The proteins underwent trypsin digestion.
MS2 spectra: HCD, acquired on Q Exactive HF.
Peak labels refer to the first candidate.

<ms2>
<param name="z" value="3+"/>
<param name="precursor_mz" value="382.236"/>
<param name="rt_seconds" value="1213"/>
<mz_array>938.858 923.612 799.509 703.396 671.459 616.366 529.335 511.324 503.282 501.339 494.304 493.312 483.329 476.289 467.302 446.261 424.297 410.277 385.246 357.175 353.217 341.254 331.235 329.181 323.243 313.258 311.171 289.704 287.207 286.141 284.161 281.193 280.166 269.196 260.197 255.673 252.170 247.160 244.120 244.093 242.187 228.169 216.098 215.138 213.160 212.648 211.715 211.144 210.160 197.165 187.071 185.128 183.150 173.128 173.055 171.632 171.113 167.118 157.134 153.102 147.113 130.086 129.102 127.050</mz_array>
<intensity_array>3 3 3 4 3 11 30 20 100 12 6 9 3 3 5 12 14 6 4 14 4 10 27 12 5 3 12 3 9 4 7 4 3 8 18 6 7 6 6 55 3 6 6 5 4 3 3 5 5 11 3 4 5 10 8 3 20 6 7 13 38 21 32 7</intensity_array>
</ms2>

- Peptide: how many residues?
  11 residues.

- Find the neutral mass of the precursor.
  Applying (m/z − 1.00728) × 3 yields 1143.686 Da.

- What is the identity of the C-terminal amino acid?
  Residue: lysine (K).

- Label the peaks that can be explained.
  - 129.102: y1-H2O
- 130.086: y1-NH3
- 147.113: y1
- 157.134: internal-AI-CO
- 171.113: internal-LG
- 173.055: internal-GD
- 185.128: internal-AI
- 187.071: internal-DA
- 210.160: b2-H2O
- 211.144: b2-NH3
- 212.648: b4-H2O^2+
- 213.160: internal-VL
- 215.138: internal-LT
- 228.169: b2
- 242.187: y2-H2O
- 244.093: internal-GDA
- 260.197: y2
- 286.141: internal-LGD
- 313.258: a3
- 323.243: b3-H2O
- 331.235: y3
- 341.254: b3
- 357.175: internal-LGDA
- 424.297: b4-H2O
- 446.261: y4
- 501.339: a5
- 503.282: y5
- 511.324: b5-H2O
- 529.335: b5
- 616.366: y6
- 703.396: y7

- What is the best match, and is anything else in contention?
  KVLTSLGDAIK - 99%